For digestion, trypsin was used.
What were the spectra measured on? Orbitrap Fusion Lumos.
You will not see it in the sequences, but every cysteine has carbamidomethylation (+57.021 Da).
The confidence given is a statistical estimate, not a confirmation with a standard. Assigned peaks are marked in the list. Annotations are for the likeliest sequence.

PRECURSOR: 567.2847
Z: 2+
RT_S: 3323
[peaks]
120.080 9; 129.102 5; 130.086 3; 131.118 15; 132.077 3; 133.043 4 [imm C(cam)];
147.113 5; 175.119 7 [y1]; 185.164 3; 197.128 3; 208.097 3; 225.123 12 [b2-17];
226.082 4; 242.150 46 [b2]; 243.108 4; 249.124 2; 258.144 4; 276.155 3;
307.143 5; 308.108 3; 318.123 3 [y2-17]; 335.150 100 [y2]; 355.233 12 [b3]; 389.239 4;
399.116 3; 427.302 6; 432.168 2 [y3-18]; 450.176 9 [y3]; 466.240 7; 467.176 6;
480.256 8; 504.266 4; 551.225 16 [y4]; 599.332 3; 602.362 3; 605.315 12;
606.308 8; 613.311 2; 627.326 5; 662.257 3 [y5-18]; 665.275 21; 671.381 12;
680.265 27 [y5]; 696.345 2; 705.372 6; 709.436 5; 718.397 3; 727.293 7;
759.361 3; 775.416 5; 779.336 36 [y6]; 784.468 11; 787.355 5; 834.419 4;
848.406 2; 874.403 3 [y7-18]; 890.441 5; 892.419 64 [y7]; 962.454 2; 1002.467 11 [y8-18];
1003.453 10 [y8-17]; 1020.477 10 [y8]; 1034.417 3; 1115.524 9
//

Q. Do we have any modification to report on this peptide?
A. Yes. Modification entry: deamidation on N7.

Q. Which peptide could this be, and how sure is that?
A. LQLVETN(+0.98)CR [almost certain]

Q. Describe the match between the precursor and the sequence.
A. Against the calculated m/z of 567.2846, the error is +0.2 ppm.